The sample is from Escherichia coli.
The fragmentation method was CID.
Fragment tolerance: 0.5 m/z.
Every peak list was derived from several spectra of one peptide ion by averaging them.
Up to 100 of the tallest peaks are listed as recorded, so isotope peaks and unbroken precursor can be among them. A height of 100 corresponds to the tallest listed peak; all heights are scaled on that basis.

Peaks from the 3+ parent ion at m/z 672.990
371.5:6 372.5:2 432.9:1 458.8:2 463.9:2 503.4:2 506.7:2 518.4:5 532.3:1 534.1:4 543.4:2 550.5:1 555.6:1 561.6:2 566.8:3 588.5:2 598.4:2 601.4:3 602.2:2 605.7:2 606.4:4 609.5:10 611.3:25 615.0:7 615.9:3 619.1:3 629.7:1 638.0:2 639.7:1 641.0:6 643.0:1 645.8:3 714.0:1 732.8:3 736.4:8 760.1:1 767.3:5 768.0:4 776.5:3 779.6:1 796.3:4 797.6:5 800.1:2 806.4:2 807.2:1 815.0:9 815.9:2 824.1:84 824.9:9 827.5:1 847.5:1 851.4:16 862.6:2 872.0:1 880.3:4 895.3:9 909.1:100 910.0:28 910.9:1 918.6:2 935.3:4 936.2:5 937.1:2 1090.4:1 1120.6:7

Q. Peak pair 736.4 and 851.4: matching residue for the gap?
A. The gap comes to 115.0. The residue that fits is aspartate (D), residue mass 115.0.

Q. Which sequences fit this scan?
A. SIGLIHQDNSTDAM(ox)EEIK (prob. 0.99)

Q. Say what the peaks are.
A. 518.4 -> y4+; 736.4 -> y6+; 767.3 -> y13++; 815.0 -> b15++ or y14-H2O++; 824.1 -> y14++; 851.4 -> y7+; 909.1 -> y16++; 936.2 -> b17++

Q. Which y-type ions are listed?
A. y4, y6, y7, y13, y14 and y16.

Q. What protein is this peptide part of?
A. ATP-dependent Clp protease ATP-binding subunit ClpA (clpA, P0ABH9), residues 616 to 633.

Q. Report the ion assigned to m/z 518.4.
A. The identity of the m/z 518.4 peak is y4+: the last 4 residues (EEIK), charge 1+.